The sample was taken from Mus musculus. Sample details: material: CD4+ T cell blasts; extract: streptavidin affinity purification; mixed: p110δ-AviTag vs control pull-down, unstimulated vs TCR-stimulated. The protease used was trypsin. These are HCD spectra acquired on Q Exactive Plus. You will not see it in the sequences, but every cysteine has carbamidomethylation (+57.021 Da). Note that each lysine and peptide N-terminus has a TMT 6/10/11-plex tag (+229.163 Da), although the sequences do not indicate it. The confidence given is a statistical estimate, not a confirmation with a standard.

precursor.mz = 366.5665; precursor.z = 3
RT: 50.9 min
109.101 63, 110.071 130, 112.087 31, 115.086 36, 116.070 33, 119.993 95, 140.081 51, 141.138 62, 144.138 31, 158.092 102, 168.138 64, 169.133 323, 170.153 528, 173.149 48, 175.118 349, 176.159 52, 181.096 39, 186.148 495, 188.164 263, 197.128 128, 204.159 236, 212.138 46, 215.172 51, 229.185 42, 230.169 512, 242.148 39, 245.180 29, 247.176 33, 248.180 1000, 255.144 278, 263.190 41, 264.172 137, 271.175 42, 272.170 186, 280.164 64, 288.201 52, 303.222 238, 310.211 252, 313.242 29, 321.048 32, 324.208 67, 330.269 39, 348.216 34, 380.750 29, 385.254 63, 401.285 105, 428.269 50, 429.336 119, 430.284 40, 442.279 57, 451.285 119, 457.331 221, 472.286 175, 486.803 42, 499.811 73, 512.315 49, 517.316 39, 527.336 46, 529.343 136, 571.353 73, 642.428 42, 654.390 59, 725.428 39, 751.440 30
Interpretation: LSPVISPR
Match confidence: 95%
PTMs: only the fixed ones; Molecular formula: C47[13C]4H89N12[15N]O13; Monoisotopic mass: 1096.6807 Da; Intensity explained: 22%; Protein: Phosphodiesterase (Pde4d, F6QFD1); Protein's organism: Mus musculus; Precursor neutral mass: 1096.678 Da
Peak labels:
- 175.118: y1
- 272.170: y2
- 472.286: y4
- 571.353: y5
- 430.284: b2
- 527.336: b3
- 158.092: y1-17
- 255.144: y2-17
- 112.087: immonium R-17
- 230.169: intact tag